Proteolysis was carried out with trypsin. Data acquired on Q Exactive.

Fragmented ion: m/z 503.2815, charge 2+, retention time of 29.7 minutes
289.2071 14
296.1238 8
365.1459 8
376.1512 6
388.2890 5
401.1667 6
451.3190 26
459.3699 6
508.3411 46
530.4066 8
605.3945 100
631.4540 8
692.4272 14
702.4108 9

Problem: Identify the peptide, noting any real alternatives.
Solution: [Acetyl]-SSPSPGK[TMTpro] - confident

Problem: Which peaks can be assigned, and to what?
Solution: {"451.3190": "y1", "508.3411": "y2", "605.3945": "y3", "692.4272": "y4", "401.1667": "b4", "296.1238": "b3-18"}